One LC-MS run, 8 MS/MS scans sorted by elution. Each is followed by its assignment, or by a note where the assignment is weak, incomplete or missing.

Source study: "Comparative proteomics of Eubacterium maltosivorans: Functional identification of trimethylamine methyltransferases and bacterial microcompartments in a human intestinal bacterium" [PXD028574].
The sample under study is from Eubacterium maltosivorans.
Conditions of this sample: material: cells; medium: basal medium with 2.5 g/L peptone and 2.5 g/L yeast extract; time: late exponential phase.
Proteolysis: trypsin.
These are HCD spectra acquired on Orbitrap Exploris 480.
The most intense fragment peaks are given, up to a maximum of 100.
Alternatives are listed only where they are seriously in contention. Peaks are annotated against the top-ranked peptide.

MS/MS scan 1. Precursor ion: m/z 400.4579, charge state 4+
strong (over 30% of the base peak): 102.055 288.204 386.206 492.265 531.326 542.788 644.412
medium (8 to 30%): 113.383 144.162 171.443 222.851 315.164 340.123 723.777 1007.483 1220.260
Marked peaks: imm E at 102.055, y2 at 288.204, b3 at 315.164, int(SDH) at 340.123, b4 at 386.206, y8++ at 492.265, y4 at 531.326, y9++ at 542.788, y5 at 644.412
Best candidate: KADAETSDHIKDLR [0.99]

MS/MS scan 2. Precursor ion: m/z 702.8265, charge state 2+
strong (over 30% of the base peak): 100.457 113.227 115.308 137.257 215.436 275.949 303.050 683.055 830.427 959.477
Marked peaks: y7 at 830.427, y8 at 959.477
Best candidate: SDGSVETLDQPEK [0.60]; else something unlisted [0.40]

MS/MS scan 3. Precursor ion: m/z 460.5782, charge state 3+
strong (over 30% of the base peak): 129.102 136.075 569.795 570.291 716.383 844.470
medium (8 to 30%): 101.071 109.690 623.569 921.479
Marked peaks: a2 at 101.071, y1-H2O at 129.102, imm Y at 136.075, y9++ at 569.795, y9++ isotope at 570.291, y6 at 716.383, y7 at 844.470
Best candidate: GAIYMKPETLEK [0.90]

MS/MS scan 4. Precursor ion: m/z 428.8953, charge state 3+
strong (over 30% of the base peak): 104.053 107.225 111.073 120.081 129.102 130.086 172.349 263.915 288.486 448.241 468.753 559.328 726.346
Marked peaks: imm M at 104.053, imm F at 120.081, y1-H2O at 129.102, y1-NH3 at 130.086, b4 at 448.241, b8++ at 468.753, y5 at 559.328, b6 at 726.346
Best candidate: RPGHMFPLMAK [0.90]

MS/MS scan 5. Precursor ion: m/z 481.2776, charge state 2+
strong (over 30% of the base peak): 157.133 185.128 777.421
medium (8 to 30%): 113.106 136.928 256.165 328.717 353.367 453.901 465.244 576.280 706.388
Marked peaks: a2 at 157.133, b2 at 185.128, b3 at 256.165, y4 at 465.244, y5-NH3 at 576.280, y6 at 706.388, y7 at 777.421
Best candidate: AIALQFGNK [0.90]

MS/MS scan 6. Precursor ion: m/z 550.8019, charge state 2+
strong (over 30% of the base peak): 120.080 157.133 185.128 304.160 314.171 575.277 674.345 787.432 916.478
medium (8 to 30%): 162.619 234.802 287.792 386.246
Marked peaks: a2 at 157.133, b2 at 185.128, y2 at 304.160, b3 at 314.171, y5 at 575.277, y6 at 674.345, y7 at 787.432, y8 at 916.478
Best candidate: ALEIVGVDER [0.99]

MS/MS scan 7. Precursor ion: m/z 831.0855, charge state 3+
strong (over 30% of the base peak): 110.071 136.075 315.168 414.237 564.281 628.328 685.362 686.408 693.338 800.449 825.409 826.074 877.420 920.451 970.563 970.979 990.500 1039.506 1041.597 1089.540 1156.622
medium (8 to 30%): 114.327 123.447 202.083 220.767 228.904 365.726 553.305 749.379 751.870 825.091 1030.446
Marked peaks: imm H at 110.071, b2 at 202.083, b3 at 315.168, b4 at 414.237, y10++ at 564.281, p-H2O+++ at 825.091, p-NH3+++ at 825.409, y8 at 877.420, y18++ at 920.451, y19++ at 970.979, y9 at 990.500, y20++ at 1039.506
Best candidate: NSIVHTGAVIEDGAHLENCIVGSR [0.90]

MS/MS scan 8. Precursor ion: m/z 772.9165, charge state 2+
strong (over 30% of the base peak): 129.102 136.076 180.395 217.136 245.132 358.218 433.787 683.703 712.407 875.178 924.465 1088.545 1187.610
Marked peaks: a2 at 217.136, b2 at 245.132, b3 at 358.218, y7 at 712.407, y10 at 1088.545, y11 at 1187.610
Best candidate: MIIVFNDNAPAALR [0.90]